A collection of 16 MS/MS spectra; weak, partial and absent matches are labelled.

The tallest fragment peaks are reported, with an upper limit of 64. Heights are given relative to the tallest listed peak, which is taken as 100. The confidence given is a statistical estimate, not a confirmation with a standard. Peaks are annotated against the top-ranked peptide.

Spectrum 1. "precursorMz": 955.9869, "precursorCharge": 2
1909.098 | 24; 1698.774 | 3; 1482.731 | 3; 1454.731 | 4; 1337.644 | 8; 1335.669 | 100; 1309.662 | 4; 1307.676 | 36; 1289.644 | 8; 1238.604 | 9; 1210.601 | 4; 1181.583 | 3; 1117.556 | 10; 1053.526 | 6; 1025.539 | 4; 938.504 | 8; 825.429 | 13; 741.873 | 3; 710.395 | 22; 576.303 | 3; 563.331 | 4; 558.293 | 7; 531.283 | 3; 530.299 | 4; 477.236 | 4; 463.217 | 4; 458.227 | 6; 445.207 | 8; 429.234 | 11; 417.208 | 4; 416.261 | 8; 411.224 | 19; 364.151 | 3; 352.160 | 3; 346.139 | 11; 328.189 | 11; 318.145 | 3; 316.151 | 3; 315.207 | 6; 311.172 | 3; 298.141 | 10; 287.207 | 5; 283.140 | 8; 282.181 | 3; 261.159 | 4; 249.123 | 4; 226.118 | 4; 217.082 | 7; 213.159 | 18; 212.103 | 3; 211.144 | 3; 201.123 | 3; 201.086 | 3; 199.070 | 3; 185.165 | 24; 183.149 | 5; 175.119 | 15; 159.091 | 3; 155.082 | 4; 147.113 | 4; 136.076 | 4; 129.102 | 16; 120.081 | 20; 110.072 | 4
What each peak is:
175.119	y1+ +R
416.261	y4+ +GAL
563.331	y5+ +F
710.395	y6+ +F
825.429	y7+ +D
938.504	y8+ +I
1053.526	y9+ +S(fo)
1181.583	y10+ +Q
1238.604	y11+ +G
1335.669	y12+ +P
1482.731	y13+ +F
741.873	y13++
213.159	b2+ +IV
328.189	b3+ +D
429.234	b4+ +T
576.303	b5+ +F
411.224	b4-H2O+
558.293	b5-H2O+
185.165	a2+
155.082	PG internal
199.070	DT-H2O internal
217.082	DT internal
249.123	TF internal
283.140	PGQ internal
298.141	VDT-H2O internal
316.151	VDT internal
346.139	DTF-H2O internal
364.151	DTF internal
463.217	VDTF internal
120.081	F immonium
Top candidate: IVDTFPGQS(fo)IDFFGALR (confidence 85%)
Modifications: formylation on S9
Formula: C89H131N21O26
Monoisotopic mass: 1909.9574 Da
Cleavages seen: 13 of 16
Observed mass: 1909.959 Da

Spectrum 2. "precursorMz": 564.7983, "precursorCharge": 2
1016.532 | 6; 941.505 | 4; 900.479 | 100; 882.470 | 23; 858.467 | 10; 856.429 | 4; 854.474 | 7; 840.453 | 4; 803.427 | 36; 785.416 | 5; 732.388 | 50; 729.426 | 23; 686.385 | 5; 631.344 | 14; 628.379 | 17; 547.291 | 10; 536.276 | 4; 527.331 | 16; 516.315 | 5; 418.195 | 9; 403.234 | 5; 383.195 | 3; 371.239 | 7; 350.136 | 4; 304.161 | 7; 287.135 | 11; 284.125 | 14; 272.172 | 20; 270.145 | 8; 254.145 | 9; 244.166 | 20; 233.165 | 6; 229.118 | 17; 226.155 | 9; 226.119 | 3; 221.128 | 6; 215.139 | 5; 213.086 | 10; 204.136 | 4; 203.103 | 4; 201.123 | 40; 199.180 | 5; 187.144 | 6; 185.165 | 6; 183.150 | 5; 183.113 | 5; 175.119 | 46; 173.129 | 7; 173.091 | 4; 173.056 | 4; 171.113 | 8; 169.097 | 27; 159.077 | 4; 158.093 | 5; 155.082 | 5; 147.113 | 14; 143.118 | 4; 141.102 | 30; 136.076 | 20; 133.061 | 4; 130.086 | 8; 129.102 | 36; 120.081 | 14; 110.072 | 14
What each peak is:
175.119	y1+ +R
304.161	y2+ +E
403.234	y3+ +V
516.315	y4+ +I
631.344	y5+ +S(fo)
732.388	y6+ +T
803.427	y7+ +A
900.479	y8+ +P
229.118	b2+ +VE
158.093	y1-NH3+
287.135	y2-NH3+
785.416	y7-H2O+
882.470	y8-H2O+
201.123	a2+
141.102	PA-CO internal
155.082	AT-H2O internal
169.097	PA internal
173.091	AT internal
270.145	PAT internal
Top candidate: VEPATS(fo)IVER (confidence 90%)
Modifications: formylation on S6
Formula: C48H81N13O18
Monoisotopic mass: 1127.5823 Da
Cleavages seen: 8 of 9
Observed mass: 1127.582 Da

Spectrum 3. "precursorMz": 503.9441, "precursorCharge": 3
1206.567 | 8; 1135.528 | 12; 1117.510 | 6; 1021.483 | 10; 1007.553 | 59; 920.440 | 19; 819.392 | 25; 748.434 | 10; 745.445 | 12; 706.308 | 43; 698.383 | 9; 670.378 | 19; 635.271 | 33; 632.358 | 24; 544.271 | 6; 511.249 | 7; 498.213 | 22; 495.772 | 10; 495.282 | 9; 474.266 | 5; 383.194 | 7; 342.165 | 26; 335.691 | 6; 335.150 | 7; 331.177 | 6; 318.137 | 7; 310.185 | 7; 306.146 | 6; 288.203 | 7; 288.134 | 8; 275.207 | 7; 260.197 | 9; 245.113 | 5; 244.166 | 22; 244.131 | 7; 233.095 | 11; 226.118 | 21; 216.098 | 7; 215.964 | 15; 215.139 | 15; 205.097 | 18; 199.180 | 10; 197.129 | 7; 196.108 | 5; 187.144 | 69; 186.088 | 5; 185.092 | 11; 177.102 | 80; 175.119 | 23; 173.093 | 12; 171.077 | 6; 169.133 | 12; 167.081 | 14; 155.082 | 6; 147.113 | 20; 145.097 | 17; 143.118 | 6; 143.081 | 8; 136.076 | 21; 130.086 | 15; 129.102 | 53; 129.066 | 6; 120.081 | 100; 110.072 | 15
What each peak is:
147.113	y1+ +K
244.166	y2+ +P
670.378	y6+
335.691	y6++
215.139	b2+ +TI
129.102	y1-H2O+
130.086	y1-NH3+
197.129	b2-H2O+
187.144	a2+
Top candidate: TIS(fo)KPVADPSELPK (confidence 35%)
Observed mass: 1508.810 Da

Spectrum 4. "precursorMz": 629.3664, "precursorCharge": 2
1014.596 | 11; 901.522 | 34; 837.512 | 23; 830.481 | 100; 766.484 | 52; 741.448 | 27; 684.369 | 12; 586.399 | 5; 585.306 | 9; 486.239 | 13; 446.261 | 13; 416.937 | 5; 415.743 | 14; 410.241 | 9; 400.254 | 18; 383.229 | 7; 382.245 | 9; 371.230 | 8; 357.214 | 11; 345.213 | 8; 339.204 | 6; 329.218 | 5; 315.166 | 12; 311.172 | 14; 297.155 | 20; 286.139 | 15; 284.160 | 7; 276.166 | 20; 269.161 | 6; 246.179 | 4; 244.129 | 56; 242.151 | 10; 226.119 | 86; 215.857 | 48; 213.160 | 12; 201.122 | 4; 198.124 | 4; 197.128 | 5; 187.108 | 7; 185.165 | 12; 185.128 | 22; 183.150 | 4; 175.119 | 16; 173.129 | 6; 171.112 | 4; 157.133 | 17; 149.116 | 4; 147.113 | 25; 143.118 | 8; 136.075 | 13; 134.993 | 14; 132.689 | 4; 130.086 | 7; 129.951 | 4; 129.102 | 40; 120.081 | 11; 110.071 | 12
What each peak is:
147.113	y1+ +K
246.179	y2+ +V
586.399	y6+
830.481	y8+ +PM(ox)
415.743	y8++
901.522	y9+ +A
1014.596	y10+ +L
244.129	b3+ +GSV
357.214	b4+ +L
129.102	y1-H2O+
130.086	y1-NH3+
766.484	y8-CH4SO+
226.119	b3-H2O+
339.204	b4-H2O+
410.241	b5-H2O+
329.218	a4+
242.151	AGL internal
371.230	SVLA internal
486.239	PM(ox)AGL internal
585.306	PM(ox)AGLV internal
Top candidate: GSVLAPM(ox)AGLVVK (confidence 70%)
Observed mass: 1256.718 Da

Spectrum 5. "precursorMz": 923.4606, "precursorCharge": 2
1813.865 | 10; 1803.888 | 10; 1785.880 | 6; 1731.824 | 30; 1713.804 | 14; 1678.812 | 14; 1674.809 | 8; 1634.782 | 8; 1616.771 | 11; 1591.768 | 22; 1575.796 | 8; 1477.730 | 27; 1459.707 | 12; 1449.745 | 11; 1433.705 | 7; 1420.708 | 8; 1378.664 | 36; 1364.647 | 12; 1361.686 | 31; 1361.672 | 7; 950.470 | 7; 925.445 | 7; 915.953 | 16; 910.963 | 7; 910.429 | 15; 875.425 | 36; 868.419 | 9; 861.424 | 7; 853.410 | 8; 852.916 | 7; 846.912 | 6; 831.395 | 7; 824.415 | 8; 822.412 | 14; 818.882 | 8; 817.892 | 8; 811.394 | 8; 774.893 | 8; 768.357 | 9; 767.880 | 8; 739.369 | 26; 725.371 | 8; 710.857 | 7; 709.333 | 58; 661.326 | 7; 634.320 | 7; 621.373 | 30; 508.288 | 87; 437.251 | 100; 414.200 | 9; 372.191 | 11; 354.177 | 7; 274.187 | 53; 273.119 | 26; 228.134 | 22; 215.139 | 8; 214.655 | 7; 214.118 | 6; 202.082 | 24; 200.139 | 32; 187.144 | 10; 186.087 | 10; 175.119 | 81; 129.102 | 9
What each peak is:
709.333	y6+
822.412	y7+ +L
950.470	y8+ +Q
1361.686	y12+
228.134	b2+ +NI
414.200	b4+ +AD
129.102	y1-H2O+
200.139	a2+
Top candidate: NIADAPTNVQLPGMYNK (confidence 85%)
Modifications: none
Formula: C80H128N22O26S
Monoisotopic mass: 1844.9091 Da
Cleavages seen: 6 of 16
Observed mass: 1844.907 Da

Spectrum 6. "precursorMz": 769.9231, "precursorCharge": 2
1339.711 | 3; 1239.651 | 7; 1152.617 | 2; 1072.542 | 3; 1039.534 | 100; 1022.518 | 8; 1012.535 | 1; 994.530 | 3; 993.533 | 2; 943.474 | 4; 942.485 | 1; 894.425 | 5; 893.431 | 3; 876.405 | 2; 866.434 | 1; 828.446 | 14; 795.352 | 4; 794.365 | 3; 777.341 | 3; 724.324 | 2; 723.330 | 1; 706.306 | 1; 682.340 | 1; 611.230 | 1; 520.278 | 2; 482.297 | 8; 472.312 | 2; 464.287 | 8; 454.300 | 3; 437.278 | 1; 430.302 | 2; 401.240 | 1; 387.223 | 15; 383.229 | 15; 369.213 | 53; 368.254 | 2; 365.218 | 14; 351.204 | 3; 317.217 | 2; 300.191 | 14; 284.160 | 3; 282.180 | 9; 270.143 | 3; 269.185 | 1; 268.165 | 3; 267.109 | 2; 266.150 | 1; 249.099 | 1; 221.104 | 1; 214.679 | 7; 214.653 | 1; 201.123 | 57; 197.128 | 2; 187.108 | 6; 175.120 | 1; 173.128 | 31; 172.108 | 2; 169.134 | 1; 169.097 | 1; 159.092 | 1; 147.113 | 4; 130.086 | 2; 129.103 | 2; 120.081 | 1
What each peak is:
147.113	y1+ +K
317.217	y3+ +AV
430.302	y4+ +L
828.446	y8+
942.485	y9+ +N
1039.534	y10+ +P
520.278	y10++
1152.617	y11+ +I
1239.651	y12+ +S
201.123	b2+ +TV
300.191	b3+ +V
387.223	b4+ +S
129.103	y1-H2O+
130.086	y1-NH3+
1022.518	y10-NH3+
282.180	b3-H2O+
369.213	b4-H2O+
482.297	b5-H2O+
173.128	a2+
169.097	VS-H2O internal
187.108	VS internal
Top candidate: TVVSIPNGPS(fo)ELAVK (confidence 85%)
Modifications: formylation on S10
Formula: C68H115N17O23
Monoisotopic mass: 1537.8352 Da
Cleavages seen: 9 of 14
Observed mass: 1537.832 Da

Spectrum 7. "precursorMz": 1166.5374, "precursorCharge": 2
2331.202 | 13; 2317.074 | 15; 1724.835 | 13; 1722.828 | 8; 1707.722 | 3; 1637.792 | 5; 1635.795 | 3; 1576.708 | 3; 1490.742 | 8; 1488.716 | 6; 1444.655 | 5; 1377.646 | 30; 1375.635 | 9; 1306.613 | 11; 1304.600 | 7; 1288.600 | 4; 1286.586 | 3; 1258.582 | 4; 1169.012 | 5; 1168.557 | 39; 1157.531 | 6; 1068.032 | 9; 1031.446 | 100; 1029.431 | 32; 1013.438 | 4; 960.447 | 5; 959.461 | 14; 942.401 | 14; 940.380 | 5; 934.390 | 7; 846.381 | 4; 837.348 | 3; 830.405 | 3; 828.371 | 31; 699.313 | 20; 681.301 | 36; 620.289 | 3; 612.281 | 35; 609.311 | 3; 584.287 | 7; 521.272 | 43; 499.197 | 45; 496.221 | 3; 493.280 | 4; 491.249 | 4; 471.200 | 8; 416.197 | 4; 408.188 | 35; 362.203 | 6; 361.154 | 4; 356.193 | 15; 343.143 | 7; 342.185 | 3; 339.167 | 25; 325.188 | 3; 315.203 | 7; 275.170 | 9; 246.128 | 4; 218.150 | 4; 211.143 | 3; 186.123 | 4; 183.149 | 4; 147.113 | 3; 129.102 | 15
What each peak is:
1286.586	y13+
1444.655	y15+ +SA
416.197	b4+
325.188	y3-H2O+
496.221	b5-NH3+
609.311	b6-NH3+
1157.531	p-H2O++
Top candidate: MGINPIMMSAGELESGNAGEPAK(fo) (confidence 15%) or MGINPIMMS(fo)AGELESGNAGEPAK (confidence 15%)
Observed mass: 2331.060 Da

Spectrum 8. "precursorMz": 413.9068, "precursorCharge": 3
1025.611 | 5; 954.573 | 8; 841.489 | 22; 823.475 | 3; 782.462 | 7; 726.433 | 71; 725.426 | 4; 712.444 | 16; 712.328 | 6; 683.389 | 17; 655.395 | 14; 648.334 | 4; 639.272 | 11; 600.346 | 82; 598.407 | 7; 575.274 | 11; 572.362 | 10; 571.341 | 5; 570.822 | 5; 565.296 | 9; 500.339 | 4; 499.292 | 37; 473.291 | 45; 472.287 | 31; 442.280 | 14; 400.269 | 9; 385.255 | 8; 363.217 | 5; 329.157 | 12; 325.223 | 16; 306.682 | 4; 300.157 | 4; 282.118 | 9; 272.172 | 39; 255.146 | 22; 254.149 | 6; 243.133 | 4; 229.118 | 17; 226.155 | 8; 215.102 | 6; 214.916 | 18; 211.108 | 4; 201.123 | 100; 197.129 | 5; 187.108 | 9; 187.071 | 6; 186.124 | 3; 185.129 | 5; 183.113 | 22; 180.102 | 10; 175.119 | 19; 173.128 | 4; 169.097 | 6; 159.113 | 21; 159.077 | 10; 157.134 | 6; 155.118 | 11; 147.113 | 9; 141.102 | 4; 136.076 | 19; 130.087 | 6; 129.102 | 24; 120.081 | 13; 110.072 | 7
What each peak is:
175.119	y1+ +R
272.172	y2+ +P
400.269	y3+ +K
598.407	y5+ +VV
712.444	y6+ +N
841.489	y7+ +E
954.573	y8+ +L
1025.611	y9+ +A
570.822	y10++ +N(deam)
215.102	b2+ +VN(deam)
255.146	y2-NH3+
823.475	y7-H2O+
187.108	a2+
Top candidate: VN(deam)ALENVVKPR (confidence 99%)
Modifications: deamidation on N2
Formula: C54H94N16O17
Monoisotopic mass: 1238.6983 Da
Cleavages seen: 9 of 10
Observed mass: 1238.699 Da

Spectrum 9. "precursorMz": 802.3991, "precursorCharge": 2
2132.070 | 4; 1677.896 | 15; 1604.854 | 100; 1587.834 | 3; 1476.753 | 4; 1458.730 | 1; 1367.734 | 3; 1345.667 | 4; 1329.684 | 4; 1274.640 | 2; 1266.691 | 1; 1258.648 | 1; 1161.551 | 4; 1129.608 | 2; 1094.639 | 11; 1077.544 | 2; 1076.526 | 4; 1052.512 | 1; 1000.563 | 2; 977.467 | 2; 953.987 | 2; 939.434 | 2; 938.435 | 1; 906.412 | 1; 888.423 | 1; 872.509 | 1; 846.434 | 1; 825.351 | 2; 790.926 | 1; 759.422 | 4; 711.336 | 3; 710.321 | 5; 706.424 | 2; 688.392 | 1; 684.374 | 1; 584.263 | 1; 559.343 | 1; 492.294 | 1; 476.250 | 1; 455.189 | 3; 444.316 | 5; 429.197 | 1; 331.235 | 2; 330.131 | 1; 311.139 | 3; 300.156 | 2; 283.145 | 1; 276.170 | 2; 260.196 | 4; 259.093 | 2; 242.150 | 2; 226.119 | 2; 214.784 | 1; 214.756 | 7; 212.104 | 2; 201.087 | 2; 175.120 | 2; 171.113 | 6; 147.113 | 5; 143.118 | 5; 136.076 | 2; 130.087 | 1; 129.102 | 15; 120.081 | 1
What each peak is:
175.120	y1+ +R
710.321	y6+
825.351	y7+ +D
938.435	y8+ +I
311.139	b2+ +FY
1274.640	y11-H2O+
283.145	a2+
120.081	F immonium
136.076	Y immonium
939.434	y8+ iso1
Top candidate: FYIQIIDPDHEGR as its M+1 isotope (confidence 55%)
Observed mass: 1602.784 Da (M+1 peak)

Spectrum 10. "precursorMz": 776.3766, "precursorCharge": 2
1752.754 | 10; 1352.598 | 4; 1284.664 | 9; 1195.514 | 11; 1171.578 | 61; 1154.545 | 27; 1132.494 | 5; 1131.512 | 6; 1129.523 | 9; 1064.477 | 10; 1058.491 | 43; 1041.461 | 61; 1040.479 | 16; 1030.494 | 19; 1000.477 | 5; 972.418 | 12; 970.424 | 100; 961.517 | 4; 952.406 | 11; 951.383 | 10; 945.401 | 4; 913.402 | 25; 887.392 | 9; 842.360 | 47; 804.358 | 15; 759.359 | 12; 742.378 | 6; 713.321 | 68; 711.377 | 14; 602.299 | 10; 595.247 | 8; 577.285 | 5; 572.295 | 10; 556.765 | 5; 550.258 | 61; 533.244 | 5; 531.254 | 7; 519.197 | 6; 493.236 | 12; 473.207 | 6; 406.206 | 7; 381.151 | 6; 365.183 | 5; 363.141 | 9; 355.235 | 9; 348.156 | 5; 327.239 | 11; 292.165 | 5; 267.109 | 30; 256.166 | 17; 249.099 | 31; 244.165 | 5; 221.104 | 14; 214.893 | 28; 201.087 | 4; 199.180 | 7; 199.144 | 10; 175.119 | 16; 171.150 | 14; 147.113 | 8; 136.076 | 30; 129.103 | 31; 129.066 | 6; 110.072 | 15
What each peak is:
175.119	y1+ +R
602.299	y5+
804.358	y7+ +SD
951.383	y8+ +M(ox)
1064.477	y9+ +L
1195.514	y10+ +M
199.144	b2+ +VV
256.166	b3+ +G
355.235	b4+ +V
887.392	y8-CH4SO+
1000.477	y9-CH4SO+
1131.512	y10-CH4SO+
171.150	a2+
327.239	a4+
Top candidate: VVGVMLM(ox)SDGQQNR as its M+2 isotope (confidence 90%)
Modifications: oxidation on M7
Formula: C62H108N20O22S2
Monoisotopic mass: 1548.7388 Da
Cleavages seen: 8 of 13
Observed mass: 1550.739 Da (M+2 peak)

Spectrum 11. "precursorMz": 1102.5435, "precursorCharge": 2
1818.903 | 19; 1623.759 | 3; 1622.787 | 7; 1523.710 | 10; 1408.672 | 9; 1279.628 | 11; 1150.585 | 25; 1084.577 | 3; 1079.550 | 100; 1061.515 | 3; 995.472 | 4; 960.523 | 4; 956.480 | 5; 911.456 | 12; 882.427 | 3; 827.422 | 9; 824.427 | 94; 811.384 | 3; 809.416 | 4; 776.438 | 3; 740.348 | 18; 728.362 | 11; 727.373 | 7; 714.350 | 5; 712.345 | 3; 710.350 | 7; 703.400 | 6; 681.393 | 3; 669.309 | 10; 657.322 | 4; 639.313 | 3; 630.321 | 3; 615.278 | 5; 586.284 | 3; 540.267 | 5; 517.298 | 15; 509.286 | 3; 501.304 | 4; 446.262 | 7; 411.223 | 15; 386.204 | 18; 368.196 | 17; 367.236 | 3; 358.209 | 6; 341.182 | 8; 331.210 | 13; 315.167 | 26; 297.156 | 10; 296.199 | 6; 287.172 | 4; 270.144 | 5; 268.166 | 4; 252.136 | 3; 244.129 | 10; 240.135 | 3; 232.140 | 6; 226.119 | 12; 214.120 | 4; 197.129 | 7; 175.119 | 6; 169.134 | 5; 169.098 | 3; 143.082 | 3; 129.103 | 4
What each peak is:
175.119	y1+ +R
232.140	y2+ +G
331.210	y3+ +V
630.321	y6+ +PSD
727.373	y7+ +P
824.427	y8+ +P
911.456	y9+ +S
1079.550	y11+ +PA
1150.585	y12+ +A
1279.628	y13+ +E
1408.672	y14+ +E
1523.710	y15+ +D
1818.903	y18+ +PVV
244.129	b3+ +ATA
315.167	b4+ +A
386.204	b5+ +A
681.393	b8+ +PVV
710.350	y7-NH3+
226.119	b3-H2O+
297.156	b4-H2O+
368.196	b5-H2O+
287.172	a4+
358.209	a5+
143.082	AA internal
169.098	AP internal
169.134	PV-CO internal
197.129	PV internal
214.120	AAA internal
240.135	AAP internal
268.166	APV internal
296.199	PVV internal
367.236	APVV internal
411.223	PVVD internal
540.267	PVVDE internal
669.309	PVVDEE internal
Top candidate: ATAAAPVVDEEAPASPPPSDVGR (confidence 99%)
Modifications: none
Formula: C94H150N26O35
Monoisotopic mass: 2203.0757 Da
Cleavages seen: 15 of 22
Observed mass: 2203.072 Da

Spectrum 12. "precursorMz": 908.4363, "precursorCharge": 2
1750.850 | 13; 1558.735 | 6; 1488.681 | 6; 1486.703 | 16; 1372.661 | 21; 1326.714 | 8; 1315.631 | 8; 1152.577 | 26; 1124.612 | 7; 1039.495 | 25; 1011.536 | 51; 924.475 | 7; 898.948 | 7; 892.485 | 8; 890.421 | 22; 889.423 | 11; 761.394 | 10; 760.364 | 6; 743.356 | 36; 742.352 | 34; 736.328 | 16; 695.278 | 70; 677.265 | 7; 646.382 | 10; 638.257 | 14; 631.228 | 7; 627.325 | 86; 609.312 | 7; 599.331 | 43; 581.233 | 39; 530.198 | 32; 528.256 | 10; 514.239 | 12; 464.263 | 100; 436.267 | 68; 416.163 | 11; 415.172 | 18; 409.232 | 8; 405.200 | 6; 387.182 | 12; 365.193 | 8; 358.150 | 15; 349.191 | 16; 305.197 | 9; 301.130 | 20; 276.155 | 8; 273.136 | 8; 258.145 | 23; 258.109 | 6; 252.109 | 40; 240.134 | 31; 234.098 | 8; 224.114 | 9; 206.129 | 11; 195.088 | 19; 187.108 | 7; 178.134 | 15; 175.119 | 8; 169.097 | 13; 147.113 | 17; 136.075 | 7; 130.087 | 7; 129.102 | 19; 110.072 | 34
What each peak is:
147.113	y1+ +K
276.155	y2+ +E
405.200	y3+ +E
646.382	y5+ +KL
761.394	y6+ +D
924.475	y7+ +Y
1039.495	y8+ +D
1152.577	y9+ +I
1315.631	y10+ +Y
1372.661	y11+ +G
1558.735	y13+ +AN(deam)
187.108	b2+ +VS
258.145	b3+ +A
129.102	y1-H2O+
130.087	y1-NH3+
387.182	y3-H2O+
169.097	b2-H2O+
240.134	b3-H2O+
136.075	Y immonium
Top candidate: VSAAN(deam)GYIDYDKLEEK (confidence 90%)
Modifications: deamidation on N5
Formula: C80H122N18O30
Monoisotopic mass: 1814.8574 Da
Cleavages seen: 12 of 15
Observed mass: 1814.858 Da

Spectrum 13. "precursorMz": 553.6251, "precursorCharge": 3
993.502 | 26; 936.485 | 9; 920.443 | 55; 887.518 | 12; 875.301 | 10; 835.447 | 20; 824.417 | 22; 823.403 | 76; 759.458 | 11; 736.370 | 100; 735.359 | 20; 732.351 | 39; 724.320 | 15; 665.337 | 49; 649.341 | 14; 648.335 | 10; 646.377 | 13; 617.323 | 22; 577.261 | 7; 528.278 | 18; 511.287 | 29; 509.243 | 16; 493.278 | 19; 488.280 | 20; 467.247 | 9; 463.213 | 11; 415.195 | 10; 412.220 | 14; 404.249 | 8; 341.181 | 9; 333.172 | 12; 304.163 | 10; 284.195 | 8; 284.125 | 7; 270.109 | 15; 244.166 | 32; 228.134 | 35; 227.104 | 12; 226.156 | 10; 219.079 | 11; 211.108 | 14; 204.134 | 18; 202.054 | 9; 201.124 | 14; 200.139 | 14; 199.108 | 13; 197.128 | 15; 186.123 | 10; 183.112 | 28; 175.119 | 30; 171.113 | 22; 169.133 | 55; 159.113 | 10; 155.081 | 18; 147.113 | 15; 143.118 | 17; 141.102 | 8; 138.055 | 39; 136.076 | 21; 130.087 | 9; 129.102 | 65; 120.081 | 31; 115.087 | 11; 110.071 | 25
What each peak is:
147.113	y1+ +K
204.134	y2+ +G
463.213	y5+ +SGD
577.261	y6+ +N
724.320	y7+ +F
920.443	y9+ +PV
228.134	b2+ +IN
129.102	y1-H2O+
130.087	y1-NH3+
186.123	y2-H2O+
211.108	b2-NH3+
200.139	a2+
284.125	PEG internal
412.220	PEGK internal
511.287	PEGKV internal
120.081	F immonium
Top candidate: INPEGKVPVFNSGDGK as its M+1 isotope (confidence 99%)
Modifications: none
Formula: C73H116N20O24
Monoisotopic mass: 1656.8471 Da
Cleavages seen: 7 of 15
Observed mass: 1657.853 Da (M+1 peak)

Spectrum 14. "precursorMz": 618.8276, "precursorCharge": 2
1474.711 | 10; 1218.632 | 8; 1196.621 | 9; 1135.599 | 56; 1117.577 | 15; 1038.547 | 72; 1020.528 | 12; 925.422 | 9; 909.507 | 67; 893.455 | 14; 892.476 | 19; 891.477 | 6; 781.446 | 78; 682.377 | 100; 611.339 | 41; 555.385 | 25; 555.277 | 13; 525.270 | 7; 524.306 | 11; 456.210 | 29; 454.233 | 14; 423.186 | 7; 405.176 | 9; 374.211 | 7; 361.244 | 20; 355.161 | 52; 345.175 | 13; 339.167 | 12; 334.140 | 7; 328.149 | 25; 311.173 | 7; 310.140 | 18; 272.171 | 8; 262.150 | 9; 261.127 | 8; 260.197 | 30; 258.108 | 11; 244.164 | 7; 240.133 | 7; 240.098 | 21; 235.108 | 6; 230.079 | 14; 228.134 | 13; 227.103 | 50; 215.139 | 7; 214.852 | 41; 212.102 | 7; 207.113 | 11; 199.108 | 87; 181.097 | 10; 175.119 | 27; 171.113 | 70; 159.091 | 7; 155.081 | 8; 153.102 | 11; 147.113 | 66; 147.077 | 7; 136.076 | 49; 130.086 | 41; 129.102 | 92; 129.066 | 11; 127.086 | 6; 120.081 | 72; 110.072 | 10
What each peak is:
147.113	y1+ +K
260.197	y2+ +L
361.244	y3+ +T
524.306	y4+ +Y
611.339	y5+ +S
682.377	y6+ +A
781.446	y7+ +V
909.507	y8+ +Q
1038.547	y9+ +E
1135.599	y10+ +P
199.108	b2+ +TP
328.149	b3+ +E
456.210	b4+ +Q
555.277	b5+ +V
129.102	y1-H2O+
130.086	y1-NH3+
892.476	y8-NH3+
1020.528	y9-H2O+
181.097	b2-H2O+
310.140	b3-H2O+
171.113	a2+
215.139	TL internal
227.103	PE internal
228.134	QV internal
240.098	EQ-H2O internal
258.108	EQ internal
355.161	PEQ internal
423.186	ASYT internal
454.233	PEQV internal
525.270	PEQVA internal
136.076	Y immonium
Top candidate: TPEQVASYTLK (confidence 99%)
Modifications: none
Formula: C55H89N13O19
Monoisotopic mass: 1235.6398 Da
Cleavages seen: 10 of 10
Observed mass: 1235.641 Da

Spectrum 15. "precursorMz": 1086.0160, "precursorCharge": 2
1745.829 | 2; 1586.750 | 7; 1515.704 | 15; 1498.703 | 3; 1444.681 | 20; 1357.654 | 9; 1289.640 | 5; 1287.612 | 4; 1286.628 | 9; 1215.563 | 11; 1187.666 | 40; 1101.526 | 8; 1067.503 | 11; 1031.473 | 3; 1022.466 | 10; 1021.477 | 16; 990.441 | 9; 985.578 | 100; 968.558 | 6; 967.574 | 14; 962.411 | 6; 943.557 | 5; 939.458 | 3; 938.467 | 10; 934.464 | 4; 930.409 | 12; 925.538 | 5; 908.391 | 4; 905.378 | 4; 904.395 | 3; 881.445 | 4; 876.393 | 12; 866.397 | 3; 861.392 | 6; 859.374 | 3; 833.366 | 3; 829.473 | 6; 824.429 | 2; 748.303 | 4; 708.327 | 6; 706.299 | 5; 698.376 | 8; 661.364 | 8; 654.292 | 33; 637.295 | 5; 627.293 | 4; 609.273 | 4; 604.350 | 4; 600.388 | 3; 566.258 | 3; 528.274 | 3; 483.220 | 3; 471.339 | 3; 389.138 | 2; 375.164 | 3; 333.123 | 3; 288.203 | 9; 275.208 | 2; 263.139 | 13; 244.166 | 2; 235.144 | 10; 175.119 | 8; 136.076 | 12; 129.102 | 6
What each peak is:
275.208	y2+ +KK
604.350	y6+
661.364	y7+ +G
824.429	y8+ +Y
881.445	y9+ +G
938.467	y10+ +G
1101.526	y11+ +Y
1215.563	y12+ +N
1286.628	y13+ +A
1357.654	y14+ +A
1444.681	y15+ +S
1515.704	y16+ +A
1586.750	y17+ +A
263.139	b2+ +VY
483.220	b4+ +YG
129.102	y1-H2O+
1498.703	y16-NH3+
566.258	b5-H2O+
637.295	b6-H2O+
708.327	b7-H2O+
866.397	b9-H2O+
235.144	a2+
136.076	Y immonium
Top candidate: VYYGTAASAANYGGYGGNASKK as its M+1 isotope (confidence 99%)
Modifications: none
Formula: C96H140N26O32
Monoisotopic mass: 2169.0127 Da
Cleavages seen: 15 of 21
Observed mass: 2170.017 Da (M+1 peak)

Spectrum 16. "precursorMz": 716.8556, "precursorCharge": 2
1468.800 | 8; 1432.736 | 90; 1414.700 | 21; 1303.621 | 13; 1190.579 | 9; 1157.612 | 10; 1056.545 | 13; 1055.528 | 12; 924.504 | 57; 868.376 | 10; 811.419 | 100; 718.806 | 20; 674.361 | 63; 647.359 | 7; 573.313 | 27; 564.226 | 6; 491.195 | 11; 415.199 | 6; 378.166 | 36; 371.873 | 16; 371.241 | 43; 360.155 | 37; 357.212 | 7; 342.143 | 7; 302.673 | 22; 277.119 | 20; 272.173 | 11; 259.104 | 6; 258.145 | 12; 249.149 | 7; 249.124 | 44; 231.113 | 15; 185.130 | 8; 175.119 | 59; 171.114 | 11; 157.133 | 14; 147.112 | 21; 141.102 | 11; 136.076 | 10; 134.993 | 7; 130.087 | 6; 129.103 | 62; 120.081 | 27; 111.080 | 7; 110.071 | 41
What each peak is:
175.119	y1+ +R
371.241	y3+ +PV
573.313	y4+ +W(ox)
674.361	y5+ +T
811.419	y6+ +H
924.504	y7+ +L
277.119	b2+ +EF
378.166	b3+ +T
360.155	b3-H2O+
491.195	b4-H2O+
249.124	a2+
110.071	H immonium
120.081	F immonium
Top candidate: EFTMLHTW(ox)PVR (confidence 75%)
Observed mass: 1431.697 Da

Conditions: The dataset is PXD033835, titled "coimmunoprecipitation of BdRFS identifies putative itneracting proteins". Taxon: Brachypodium distachyon. Proteolysis was carried out with trypsin. The peptides were measured on Q Exactive HF. Where isotope peaks gave a fragment's charge, it was converted to its singly charged m/z.